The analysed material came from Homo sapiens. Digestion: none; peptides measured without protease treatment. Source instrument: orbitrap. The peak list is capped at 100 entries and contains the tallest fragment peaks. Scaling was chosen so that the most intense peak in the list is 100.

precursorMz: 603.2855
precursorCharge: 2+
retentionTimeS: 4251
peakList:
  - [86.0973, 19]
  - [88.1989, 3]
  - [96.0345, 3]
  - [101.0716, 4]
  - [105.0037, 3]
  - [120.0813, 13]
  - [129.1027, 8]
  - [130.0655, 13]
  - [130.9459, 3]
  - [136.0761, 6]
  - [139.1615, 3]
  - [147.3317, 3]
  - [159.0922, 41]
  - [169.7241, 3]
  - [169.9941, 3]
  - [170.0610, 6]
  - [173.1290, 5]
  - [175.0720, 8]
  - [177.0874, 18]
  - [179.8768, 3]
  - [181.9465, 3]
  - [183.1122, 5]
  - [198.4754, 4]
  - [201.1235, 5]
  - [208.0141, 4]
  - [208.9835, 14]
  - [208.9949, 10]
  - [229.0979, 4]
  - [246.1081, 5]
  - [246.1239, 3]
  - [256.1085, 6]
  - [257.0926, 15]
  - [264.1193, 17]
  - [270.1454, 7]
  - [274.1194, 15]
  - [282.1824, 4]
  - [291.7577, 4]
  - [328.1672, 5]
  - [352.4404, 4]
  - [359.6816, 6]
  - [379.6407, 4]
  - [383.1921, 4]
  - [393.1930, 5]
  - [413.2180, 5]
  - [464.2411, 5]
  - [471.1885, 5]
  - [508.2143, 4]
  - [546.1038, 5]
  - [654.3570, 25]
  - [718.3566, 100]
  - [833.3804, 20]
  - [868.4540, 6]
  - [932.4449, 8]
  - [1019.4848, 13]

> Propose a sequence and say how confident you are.
WSVDPLDRAM[Oxidation]
Confidence in the match: almost certain, 99%

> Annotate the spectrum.
y6 718.3566, imm(W) 159.0922, y6-CH4SO 654.3570, y7 833.3804, imm(L/I) 86.0973, b2 274.1194, y9 1019.4848, y8 932.4449, y8-CH4SO 868.4540, b2-H2O 256.1085, y6++ 359.6816, y3 393.1930, y4 508.2143, a2 246.1239

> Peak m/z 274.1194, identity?
Ion: b2. m/z: 274.1194. Corresponds to the first 2 residues (WS), charge 1+.

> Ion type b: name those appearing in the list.
b2.

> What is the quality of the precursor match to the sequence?
The theoretical value, m/z 603.2846, yields a relative error of +1.5 ppm.